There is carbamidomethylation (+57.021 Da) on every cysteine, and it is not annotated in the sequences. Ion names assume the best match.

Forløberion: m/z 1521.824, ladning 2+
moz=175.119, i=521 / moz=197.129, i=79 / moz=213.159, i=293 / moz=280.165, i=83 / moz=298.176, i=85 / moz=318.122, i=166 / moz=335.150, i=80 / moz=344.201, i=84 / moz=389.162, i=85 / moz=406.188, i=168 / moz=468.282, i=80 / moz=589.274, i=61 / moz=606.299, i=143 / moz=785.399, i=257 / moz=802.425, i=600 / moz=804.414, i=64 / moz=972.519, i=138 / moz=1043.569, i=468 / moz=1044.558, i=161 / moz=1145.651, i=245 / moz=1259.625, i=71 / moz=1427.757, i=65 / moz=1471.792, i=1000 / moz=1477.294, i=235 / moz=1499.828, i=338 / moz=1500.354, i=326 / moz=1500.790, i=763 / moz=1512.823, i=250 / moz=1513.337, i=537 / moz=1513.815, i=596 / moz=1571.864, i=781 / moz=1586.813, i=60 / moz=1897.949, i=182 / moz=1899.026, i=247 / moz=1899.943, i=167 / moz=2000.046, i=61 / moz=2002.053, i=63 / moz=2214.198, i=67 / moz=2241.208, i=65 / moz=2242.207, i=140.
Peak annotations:
y(1) +R: 175.119
y(2) +C: 335.150
y(3) +A: 406.188
y(5) +TV: 606.299
y(7) +PV: 802.425
y(9) +GI: 972.519
y(10) +A: 1043.569
y(14): 1471.792
y(15) +D: 1586.813
b(2) +VL: 213.159
b(3) +M: 344.201
b(11): 1145.651
b(15): 1571.864
b(22): 2241.208
y(2)-NH3: 318.122
y(3)-NH3: 389.162
y(5)-NH3: 589.274
y(7)-NH3: 785.399
p-H2O 2+: 1512.823
int(PV): 197.129
int(PVT-H2O): 280.165
int(PVT): 298.176
int(PVTVA): 468.282
p-H2O 2+ M+1: 1513.337
b(22) M+1: 2242.207
Possible sequences:
  VLMLGAGFVTRPTLDVLSEAGIPVTVACR 90%
Elemental formula: C135H228N36O39S2
Intensity explained: 66%
Backbone bonds with an ion: 12 of 28
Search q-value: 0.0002
Protein: Saccharopine dehydrogenase [NADP(+), L-glutamate-forming] (NCU03748, F5HDY3)
Protein positions: 7-35
Observed mass: 3041.633 Da

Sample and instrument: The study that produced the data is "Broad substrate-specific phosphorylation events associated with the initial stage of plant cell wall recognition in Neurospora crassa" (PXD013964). Sample species: Neurospora crassa. Recorded for this sample: strain: FGSC 2489; genotype: wild type; medium: Vogel's salts, pre-grown on 2% sucrose; treatment: D-galacturonic acid + L-rhamnose; dose: 1 mM each; time: 2 minute. Proteolysis was carried out with trypsin. The peptides were measured on Q Exactive.